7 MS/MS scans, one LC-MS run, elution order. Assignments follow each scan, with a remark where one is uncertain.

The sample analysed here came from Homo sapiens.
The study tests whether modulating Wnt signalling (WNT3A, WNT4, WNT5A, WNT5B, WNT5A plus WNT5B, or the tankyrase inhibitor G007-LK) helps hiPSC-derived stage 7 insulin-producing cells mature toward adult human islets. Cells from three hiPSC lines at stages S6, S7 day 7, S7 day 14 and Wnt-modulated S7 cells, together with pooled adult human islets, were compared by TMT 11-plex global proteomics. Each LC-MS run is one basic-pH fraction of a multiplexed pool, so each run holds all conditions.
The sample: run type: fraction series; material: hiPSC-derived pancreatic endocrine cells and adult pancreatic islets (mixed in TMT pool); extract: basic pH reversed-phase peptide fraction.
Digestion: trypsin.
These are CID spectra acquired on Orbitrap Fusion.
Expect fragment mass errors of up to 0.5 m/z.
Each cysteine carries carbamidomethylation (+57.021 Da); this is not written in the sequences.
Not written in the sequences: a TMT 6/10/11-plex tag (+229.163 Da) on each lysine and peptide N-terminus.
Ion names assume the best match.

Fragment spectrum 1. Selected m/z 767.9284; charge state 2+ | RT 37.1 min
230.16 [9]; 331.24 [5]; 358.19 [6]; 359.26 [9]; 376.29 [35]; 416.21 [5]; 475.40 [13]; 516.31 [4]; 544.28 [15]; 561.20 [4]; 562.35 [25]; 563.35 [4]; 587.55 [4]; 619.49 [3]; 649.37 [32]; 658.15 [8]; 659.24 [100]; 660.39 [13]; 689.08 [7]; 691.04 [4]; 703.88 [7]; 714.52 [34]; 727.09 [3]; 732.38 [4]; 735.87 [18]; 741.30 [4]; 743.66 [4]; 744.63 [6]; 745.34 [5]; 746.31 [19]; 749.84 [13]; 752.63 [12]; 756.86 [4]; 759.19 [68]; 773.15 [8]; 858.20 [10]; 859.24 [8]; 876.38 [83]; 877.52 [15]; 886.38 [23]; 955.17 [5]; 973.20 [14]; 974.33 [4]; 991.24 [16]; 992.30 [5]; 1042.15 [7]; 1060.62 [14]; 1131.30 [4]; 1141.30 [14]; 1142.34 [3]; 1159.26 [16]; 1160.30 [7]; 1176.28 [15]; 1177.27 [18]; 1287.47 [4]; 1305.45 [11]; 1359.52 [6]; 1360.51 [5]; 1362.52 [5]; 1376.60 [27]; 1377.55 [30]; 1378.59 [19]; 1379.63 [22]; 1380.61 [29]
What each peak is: 376.29 y1 +K; 475.40 y2 +V; 562.35 y3 +S; 649.37 y4 +S; 876.38 y6 +NL; 416.21 b2 +Q(+0.98)G; 544.28 b3 +Q; 659.24 b4 +D; 773.15 b5 +N; 886.38 b6 +L; 973.20 b7 +S; 1060.62 b8 +S; 358.19 y1-H2O; 331.24 a1; 516.31 a3; 359.26 b1 or y1-NH3; 759.19 parent-H2O²⁺; 563.35 y3 M+1; 660.39 b4 M+1; 877.52 y6 M+1; 974.33 b7 M+1
Best match: Q(+0.98)GQDNLSSVK [fairly high, 90%] / QGQ(+0.98)DNLSSVK [very low, 5%]
Modifications: deamidation on Q1; Precursor error: +1.2 ppm; Taxon: Homo sapiens; Stretches of unproven order: Q1-G2

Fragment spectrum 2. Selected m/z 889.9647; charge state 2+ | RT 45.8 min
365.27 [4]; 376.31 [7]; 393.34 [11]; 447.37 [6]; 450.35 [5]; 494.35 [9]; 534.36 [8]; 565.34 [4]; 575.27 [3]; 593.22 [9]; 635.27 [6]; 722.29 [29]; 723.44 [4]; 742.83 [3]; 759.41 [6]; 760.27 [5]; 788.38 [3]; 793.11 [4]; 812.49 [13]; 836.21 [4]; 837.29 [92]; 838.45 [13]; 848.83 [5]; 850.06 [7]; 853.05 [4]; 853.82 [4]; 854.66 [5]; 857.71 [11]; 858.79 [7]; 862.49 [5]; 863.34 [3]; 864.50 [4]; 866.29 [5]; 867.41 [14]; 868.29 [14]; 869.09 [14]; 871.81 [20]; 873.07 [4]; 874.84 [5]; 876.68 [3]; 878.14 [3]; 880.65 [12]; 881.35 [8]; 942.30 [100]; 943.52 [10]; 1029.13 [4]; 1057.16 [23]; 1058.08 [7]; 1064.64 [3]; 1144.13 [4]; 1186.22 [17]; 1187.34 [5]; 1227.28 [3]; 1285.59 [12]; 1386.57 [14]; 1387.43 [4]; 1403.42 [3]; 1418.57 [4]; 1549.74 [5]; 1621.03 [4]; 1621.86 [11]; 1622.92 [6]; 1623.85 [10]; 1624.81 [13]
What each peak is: 376.31 y1 +K; 447.37 y2 +A; 534.36 y3 +S; 635.27 y4 +T; 942.30 y7 +GYS; 1186.22 y9 +EN(+0.98); 1285.59 y10 +V; 1386.57 y11 +T; 393.34 b1 +Y; 494.35 b2 +T; 593.22 b3 +V; 837.29 b5 +EN(+0.98); 1403.42 b11; 867.41 y6-H2O; 575.27 b3-H2O; 365.27 a1; 565.34 a3; 866.29 a6; 722.29 b4 or y5; 1057.16 b7 or y8; 880.65 parent-H2O²⁺; 838.45 b5 M+1; 1187.34 y9 M+1; 1387.43 y11 M+1
Best match: YTVEN(+0.98)GYSTSAK [fairly high, 85%]
Modifications: deamidation on N5; Precursor error: +0.5 ppm; Taxon: Homo sapiens; Stretches of unproven order: E4-N5, G6-S8

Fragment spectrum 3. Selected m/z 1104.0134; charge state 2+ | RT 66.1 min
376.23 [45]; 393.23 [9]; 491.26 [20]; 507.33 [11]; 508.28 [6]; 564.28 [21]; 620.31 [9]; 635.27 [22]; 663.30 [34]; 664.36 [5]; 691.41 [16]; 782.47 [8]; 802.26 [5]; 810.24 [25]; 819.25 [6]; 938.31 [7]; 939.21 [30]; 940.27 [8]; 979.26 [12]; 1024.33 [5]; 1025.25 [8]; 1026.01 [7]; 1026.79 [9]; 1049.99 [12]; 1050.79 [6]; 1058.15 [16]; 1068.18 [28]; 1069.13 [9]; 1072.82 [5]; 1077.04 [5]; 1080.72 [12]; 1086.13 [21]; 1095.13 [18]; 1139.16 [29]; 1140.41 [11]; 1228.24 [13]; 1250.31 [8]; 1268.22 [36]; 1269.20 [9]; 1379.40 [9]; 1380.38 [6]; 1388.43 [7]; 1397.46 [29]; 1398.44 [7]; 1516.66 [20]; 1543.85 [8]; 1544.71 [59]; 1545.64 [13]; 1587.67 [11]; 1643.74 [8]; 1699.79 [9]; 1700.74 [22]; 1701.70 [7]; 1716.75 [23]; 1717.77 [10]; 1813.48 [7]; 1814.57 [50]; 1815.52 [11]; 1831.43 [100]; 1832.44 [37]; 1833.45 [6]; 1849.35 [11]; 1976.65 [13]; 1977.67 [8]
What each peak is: 376.23 y1 +K; 491.26 y2 +D; 620.31 y3 +E; 691.41 y4 +A; 819.25 y5 +Q; 979.26 y6 +C; 1268.22 y8 +EC; 1397.46 y9 +Q(+0.98); 1544.71 y10 +F; 1643.74 y11 +V; 1700.74 y12 +G; 1814.57 y13 +N; 393.23 b1 +Y; 507.33 b2 +N; 564.28 b3 +G; 663.30 b4 +V; 810.24 b5 +F; 939.21 b6 +Q(+0.98); 1228.24 b8 +EC; 1388.43 b9 +C; 1516.66 b10 +Q; 1587.67 b11 +A; 1716.75 b12 +E; 1831.43 b13 +D; 802.26 y5-NH3; 1250.31 y8-H2O; 1379.40 y9-H2O; 1813.48 b13-H2O; 635.27 a4; 782.47 a5; 1095.13 parent-H2O²⁺; 664.36 b4 M+1; 940.27 b6 M+1; 1269.20 y8 M+1; 1398.44 y9 M+1; 1545.64 y10 M+1; 1701.70 y12 M+1; 1717.77 b12 M+1; 1815.52 y13 M+1; 1832.44 b13 M+1
Best match: YNGVFQ(+0.98)ECCQAEDK [high, 98%]
Modifications: deamidation on Q6; Precursor error: +2.1 ppm; Taxon: Bos taurus; Stretches of unproven order: E7-C8

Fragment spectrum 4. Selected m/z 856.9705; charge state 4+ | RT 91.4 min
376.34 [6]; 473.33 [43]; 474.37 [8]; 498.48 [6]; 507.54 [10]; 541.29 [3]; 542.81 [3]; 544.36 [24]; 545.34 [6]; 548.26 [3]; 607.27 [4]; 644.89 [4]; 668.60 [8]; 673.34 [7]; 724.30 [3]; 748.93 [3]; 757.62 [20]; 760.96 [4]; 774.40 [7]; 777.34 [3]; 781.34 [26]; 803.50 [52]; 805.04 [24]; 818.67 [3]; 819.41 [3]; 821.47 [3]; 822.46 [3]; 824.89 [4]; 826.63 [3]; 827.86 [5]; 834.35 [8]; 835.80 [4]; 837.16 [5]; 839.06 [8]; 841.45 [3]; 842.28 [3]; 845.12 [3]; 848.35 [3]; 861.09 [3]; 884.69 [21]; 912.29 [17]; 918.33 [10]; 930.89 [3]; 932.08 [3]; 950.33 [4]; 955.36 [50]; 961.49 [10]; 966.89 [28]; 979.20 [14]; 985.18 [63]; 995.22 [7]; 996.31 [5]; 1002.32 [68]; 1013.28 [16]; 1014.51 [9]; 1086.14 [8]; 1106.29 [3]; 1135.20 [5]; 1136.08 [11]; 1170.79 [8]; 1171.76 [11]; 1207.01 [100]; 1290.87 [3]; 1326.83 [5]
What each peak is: 376.34 y1 +K; 473.33 y2 +P; 544.36 y3 +A; 673.34 y4 +E; 774.40 y5 +T; 1013.28 y8 +PAA; 507.54 y8²⁺; 542.81 y9²⁺ +A; 760.96 b13²⁺; 930.89 b17²⁺; 966.89 b18²⁺ +A; 1002.32 b19²⁺ +A; 1086.14 b21²⁺ +PA; 1136.08 b22²⁺ +V; 1207.01 b24²⁺ +AA; 1290.87 b26²⁺ +PA; 474.37 y2 M+1; 545.34 y3 M+1
Best match: ALQRPSAAAPQAEN(+0.98)GPAAAPAVAAPAATEAPK [fairly high, 95%]
Modifications: deamidation on N14; Precursor error: +0.4 ppm; Taxon: Homo sapiens; Stretches of unproven order: A1-E13, N14-A17, P20-A21, P25-A26

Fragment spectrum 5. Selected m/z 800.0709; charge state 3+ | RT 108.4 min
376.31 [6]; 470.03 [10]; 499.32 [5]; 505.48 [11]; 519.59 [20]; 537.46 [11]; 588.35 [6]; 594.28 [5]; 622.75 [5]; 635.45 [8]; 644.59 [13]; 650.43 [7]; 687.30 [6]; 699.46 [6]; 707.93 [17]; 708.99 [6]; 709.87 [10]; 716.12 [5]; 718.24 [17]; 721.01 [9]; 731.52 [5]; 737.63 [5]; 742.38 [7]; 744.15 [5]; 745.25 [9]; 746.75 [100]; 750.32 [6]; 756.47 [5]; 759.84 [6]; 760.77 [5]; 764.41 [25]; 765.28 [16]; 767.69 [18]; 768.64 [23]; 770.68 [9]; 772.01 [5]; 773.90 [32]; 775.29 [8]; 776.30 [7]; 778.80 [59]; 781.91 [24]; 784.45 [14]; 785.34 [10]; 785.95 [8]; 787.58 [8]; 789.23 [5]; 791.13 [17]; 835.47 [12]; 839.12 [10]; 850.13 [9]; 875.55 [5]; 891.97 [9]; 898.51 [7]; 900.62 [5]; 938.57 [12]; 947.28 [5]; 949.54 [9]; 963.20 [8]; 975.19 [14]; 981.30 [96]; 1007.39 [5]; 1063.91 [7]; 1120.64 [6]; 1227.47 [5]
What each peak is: 376.31 y4; 505.48 y5 +E; 499.32 b2 +RL; 784.45 b5 +TPS; 537.46 b7²⁺ +CE; 644.59 b9²⁺ +IT; 839.12 b12²⁺ +FIE; 947.28 b14²⁺ +SE; 635.45 b9-H2O²⁺; 718.24 b10²⁺ or y13-H2O²⁺
Best match: RLTPSCEITFIESEEGSGR as its M+1 isotope [high, 99%]
Modifications: only the fixed ones; Taxon: Homo sapiens; Stretches of unproven order: R1-L2, T3-S5, C6-E7, I8-T9, F10-E12, S13-E14, G16-R19

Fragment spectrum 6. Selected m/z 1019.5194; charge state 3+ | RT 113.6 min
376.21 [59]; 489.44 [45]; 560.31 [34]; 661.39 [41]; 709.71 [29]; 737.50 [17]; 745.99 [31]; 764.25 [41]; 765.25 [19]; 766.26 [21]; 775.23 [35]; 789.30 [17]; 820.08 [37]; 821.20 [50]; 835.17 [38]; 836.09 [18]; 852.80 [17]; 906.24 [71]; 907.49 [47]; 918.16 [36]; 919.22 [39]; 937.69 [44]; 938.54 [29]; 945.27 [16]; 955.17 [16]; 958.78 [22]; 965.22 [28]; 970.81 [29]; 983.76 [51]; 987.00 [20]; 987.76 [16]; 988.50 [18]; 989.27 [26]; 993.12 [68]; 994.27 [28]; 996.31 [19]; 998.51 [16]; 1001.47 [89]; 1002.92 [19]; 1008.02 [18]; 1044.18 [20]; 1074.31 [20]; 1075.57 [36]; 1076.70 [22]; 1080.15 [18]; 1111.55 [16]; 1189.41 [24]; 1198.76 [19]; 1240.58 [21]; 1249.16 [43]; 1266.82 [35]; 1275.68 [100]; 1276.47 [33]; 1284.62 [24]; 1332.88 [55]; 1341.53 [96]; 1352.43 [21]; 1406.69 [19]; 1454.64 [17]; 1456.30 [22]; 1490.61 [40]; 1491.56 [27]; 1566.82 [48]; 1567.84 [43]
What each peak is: 376.21 y1 +K; 489.44 y2 +I; 560.31 y3 +A; 661.39 y4 +T; 789.30 y5 +Q; 918.16 y6 +E; 1074.31 y8 +GV; 1490.61 y12; 745.99 y12²⁺; 852.80 y14²⁺ +TL; 989.27 y17²⁺ +GNT; 1111.55 y20²⁺ +ASS; 764.25 b5; 835.17 b6 +A; 906.24 b7 +A; 1352.43 b12; 1566.82 b14 +TL; 1198.76 b22²⁺; 1249.16 b23²⁺ +T; 1284.62 b24²⁺ +A; 1341.53 b25²⁺ +I; 1275.68 b24-H2O²⁺; 1189.41 y9 or b22-H2O²⁺; 765.25 b5 M+1; 836.09 b6 M+1; 1491.56 y12 M+1; 1567.84 b14 M+1
Best match: NFSSVAASSGNTTLN(+0.98)GEDGVEQTAIK [low, 45%] / N(+0.98)FSSVAASSGNTTLNGEDGVEQTAIK [very low, 25%]

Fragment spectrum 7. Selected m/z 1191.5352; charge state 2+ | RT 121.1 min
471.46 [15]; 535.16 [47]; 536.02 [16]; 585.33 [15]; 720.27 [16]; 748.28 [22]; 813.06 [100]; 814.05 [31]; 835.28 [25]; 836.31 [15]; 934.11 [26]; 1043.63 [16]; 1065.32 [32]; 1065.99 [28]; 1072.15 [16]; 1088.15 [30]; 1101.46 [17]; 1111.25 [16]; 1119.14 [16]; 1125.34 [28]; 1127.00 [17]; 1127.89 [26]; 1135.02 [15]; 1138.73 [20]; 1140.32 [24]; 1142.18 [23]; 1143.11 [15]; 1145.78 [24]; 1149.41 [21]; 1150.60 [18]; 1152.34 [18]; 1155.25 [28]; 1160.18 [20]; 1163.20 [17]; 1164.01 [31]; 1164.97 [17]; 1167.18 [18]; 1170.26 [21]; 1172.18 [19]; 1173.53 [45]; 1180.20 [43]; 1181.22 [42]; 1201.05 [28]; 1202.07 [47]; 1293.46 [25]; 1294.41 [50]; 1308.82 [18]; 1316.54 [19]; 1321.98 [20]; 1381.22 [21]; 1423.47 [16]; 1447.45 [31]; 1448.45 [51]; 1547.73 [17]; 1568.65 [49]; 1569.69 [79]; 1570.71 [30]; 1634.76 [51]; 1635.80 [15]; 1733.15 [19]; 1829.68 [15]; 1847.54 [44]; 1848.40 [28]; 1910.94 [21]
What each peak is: 535.16 y5; 813.06 y7 +YD; 1088.15 y9 +CD; 1201.05 y10 +I; 1447.45 y12 +MD; 585.33 b3 +IQN; 748.28 b4 +Y; 835.28 b5 +S; 934.11 b6 +V; 1065.32 b7 +M; 1180.20 b8 +D; 1293.46 b9 +I; 1568.65 b11 +CD; 1163.20 b8-NH3; 1829.68 b13-NH3; 720.27 a4; 1152.34 a8; 536.02 y5 M+1; 814.05 y7 M+1; 836.31 b5 M+1
Best match: IQNYSVMDICDYDESSGR as its M+1 isotope [high, 99%]
Modifications: only the fixed ones; Taxon: Homo sapiens; Stretches of unproven order: I1-N3, C10-D11, Y12-D13, E14-R18